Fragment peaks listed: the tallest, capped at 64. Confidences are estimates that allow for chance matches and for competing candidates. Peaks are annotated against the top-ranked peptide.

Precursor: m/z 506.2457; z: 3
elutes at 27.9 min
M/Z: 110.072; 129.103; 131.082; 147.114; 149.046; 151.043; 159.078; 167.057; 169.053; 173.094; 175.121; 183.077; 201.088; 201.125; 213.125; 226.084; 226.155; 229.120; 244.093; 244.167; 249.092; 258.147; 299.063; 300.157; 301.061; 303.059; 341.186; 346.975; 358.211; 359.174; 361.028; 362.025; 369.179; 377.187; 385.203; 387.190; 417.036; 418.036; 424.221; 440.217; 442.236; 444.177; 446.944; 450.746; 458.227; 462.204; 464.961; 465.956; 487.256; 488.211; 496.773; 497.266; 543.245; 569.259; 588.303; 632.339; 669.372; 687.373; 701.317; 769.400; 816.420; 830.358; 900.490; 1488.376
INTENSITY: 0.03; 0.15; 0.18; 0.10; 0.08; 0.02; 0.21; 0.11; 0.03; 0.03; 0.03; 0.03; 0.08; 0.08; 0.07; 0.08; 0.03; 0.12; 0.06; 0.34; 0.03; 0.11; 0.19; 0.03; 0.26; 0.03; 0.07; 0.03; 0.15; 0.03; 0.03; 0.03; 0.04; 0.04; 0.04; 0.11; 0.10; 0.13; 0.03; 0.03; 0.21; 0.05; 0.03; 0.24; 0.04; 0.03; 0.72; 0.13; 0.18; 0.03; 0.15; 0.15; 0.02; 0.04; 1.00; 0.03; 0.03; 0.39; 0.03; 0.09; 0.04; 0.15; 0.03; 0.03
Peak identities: y1 (147.114); y2 (244.167); y3 (358.211); y4 (487.256); y5 (588.303); y6 (687.373); y7 (816.420); b2 (159.078); b3 (258.147); b4 (387.190); b5 (458.227); b7 (701.317); b8 (830.358); y1-H2O (129.103); y2-H2O (226.155); y3-NH3 (341.186); b4-H2O (369.179); b5-H2O (440.217); b6-H2O (569.259); a2 (131.082); internal-EA-CO (173.094); internal-EA-H2O (183.077); internal-EA (201.088); internal-VT (201.125); internal-VE (229.120); internal-Q[+0.9840]N (244.093); internal-AVE (300.157); internal-EAQ[+0.9840]N (444.177)
Putative peptide: SAVEAQ[+0.9840]NEVTENPK
ID confidence: fair
Other possibilities: SAVEAQN[+0.9840]EVTENPK, speculative
Same sequence; the site is what is uncertain.

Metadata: The material is from Homo sapiens. The protease here was trypsin. Ion dissociation was performed by HCD.